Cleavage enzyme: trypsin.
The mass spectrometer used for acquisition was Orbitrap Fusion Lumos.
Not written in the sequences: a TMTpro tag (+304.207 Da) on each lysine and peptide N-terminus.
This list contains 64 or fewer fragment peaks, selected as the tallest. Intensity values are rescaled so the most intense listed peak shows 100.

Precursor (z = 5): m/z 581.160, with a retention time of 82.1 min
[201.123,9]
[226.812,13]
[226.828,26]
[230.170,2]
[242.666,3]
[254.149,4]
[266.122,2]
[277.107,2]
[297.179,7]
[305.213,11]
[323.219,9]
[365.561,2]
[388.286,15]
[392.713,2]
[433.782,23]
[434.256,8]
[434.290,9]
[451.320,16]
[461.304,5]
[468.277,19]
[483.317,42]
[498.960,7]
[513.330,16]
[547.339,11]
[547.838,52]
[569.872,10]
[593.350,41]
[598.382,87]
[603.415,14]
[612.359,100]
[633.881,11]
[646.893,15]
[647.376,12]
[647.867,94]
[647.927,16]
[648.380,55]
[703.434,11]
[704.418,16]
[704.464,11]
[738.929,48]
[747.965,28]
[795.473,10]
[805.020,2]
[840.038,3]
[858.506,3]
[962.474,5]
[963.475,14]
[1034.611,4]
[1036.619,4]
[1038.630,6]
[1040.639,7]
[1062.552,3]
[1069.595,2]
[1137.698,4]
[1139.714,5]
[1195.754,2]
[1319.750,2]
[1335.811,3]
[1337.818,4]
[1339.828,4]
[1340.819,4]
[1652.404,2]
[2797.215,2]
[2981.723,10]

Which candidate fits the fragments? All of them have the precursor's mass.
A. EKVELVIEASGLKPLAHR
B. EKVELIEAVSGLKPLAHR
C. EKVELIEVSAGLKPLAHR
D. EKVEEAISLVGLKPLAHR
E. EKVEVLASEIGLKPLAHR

D, namely EKVEEAISLVGLKPLAHR. Ion types: b and y; matched: 10 for A, 10 for B, 10 for C, 14 for D and 10 for E.

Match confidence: 99%
Peak identities: b5++ = 612.36 | y8++ = 598.38 | b4++ = 547.84 | b8-H2O++ = 738.93 | b3++ = 483.32 | y5 = 593.35 | b2++ = 433.78 | y6++ = 513.33 | b7++ = 704.42 | GLK internal = 603.42 | tag ion = 305.21 | y10++ = 704.46 | b9-H2O++ = 795.47 | y7++ = 569.87 | IS internal = 201.12 | b1 = 434.26 | y5++ = 297.18 | y13++ = 840.04 | y8 = 1195.75